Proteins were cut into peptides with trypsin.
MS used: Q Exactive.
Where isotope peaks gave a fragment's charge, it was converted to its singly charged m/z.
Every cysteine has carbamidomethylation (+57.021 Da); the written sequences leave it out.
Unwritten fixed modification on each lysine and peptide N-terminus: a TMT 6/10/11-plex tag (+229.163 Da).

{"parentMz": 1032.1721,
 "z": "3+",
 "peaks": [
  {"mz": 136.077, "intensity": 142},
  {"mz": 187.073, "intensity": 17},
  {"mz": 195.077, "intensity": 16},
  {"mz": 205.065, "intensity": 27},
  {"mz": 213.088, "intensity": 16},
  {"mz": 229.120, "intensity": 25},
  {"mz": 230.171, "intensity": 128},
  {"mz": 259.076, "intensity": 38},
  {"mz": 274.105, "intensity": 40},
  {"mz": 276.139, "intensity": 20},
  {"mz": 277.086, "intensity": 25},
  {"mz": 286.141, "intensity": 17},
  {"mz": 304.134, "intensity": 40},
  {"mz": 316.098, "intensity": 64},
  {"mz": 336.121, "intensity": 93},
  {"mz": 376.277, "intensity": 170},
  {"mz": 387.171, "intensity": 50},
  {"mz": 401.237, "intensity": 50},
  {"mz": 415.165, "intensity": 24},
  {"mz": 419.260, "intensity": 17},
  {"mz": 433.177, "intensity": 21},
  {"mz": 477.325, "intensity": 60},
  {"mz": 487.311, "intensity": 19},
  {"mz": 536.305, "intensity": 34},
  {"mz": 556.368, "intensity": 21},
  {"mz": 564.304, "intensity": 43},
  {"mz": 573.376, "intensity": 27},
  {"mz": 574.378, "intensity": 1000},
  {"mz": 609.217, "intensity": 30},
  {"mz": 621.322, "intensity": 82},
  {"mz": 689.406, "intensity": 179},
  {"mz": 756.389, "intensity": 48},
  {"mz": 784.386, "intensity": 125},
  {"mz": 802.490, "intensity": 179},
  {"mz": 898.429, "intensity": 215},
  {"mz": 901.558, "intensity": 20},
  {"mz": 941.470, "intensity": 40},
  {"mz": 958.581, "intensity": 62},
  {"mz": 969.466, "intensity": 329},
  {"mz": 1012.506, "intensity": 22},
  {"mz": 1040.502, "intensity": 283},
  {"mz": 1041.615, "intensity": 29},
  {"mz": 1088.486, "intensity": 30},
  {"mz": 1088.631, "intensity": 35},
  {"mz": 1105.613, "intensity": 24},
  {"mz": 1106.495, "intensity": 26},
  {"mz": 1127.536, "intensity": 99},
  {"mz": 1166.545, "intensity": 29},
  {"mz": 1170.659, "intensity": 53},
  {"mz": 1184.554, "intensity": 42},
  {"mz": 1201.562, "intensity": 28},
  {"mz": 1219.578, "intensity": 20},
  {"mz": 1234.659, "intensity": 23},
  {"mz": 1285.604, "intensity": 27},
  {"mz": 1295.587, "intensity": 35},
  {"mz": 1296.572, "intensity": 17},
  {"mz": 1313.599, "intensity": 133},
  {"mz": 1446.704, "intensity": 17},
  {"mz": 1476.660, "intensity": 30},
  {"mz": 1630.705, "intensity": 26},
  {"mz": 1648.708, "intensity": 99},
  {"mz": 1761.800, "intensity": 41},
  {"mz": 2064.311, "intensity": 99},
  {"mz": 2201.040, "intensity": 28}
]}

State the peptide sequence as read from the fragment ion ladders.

The precursor's neutral mass is 3093.494 Da, given m/z 1032.1721 and charge 3+.

y series (read from the C-terminus; start 19.018, water plus a proton):
y1 376.277: +357.259 = K(+229.16)
y2 477.325: +101.048 = T
y3 574.378: +97.053 = P
y4 689.406: +115.028 = D
y5 802.490: +113.084 = L/I
y6 901.558: +99.068 = V
y7 958.581: +57.023 = G
y8 1105.613: +147.032 = M(+15.99)
y9 1234.659: +129.046 = E
Gap from the last y ion to MH+: 1859.84 = a gap (residues unknown)

The b-ion series, read from the N-terminus, with a start of 1.007 (one proton):
b2 401.237: +400.230 = possibly G + N, after taking off the terminal +229.16
b3 564.304: +163.067 = Y
b4 621.322: +57.018 = G
b5 784.386: +163.064 = Y
b6 898.429: +114.043 = N
b7 969.466: +71.037 = A
b8 1040.502: +71.036 = A
b9 1127.536: +87.034 = S
b10 1184.554: +57.018 = G
b11 1313.599: +129.045 = E
b12 1476.660: +163.061 = Y
b14 1648.708: +172.048 = possibly D + G
b15 1761.800: +113.092 = L/I

Across the two ladders, b 1761.800 to the complement of y 1234.659: 99.05 = V

Sequence with mass gaps: <gap 400.230>YGYNAASGEY<gap 172.048>LVEM[+15.9949]GVLDPTK. Read L as L or I.

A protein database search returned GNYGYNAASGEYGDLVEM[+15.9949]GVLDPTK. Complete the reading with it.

- [+229.1629]-GN: calculated 400.227, observed 400.230
- GD: calculated 172.048, observed 172.048
Whole peptide: calculated 3093.501 Da, measured 3093.494.

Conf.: 0.99
Identified fragments: 574.378 y3, 969.466 b7, 1040.502 b8, 898.429 b6, 802.490 y5, 689.406 y4, 376.277 y1, 136.077 immonium Y, 1313.599 b11, 230.171 whole tag, 784.386 b5, 1648.708 b14, 1127.536 b9, 336.121 int YGD, 621.322 b4, 958.581 y7, 477.325 y2, 1170.659 y9-CH4SO, 401.237 b2, 756.389 a5, 564.304 b3, 1184.554 b10, 1761.800 b15, 274.105 int SGE, 941.470 a7, 304.134 int M[+15.9949]GV, 259.076 int EM[+15.9949]-H2O, 1295.587 b11-H2O, 536.305 a3, 1476.660 b12, 1166.545 b10-H2O, 1041.615 y8-CH4SO, 1285.604 a11, 205.065 int M[+15.9949]G, 1630.705 b14-H2O, 229.120 int DL, 277.086 int EM[+15.9949], 1105.613 y8, 1234.659 y9, 1012.506 a8, 433.177 int VEM[+15.9949]G, 556.368 y3-H2O, 901.558 y6, 1296.572 b11-NH3, 187.073 int GE, 286.141 int GDL, 213.088 int DP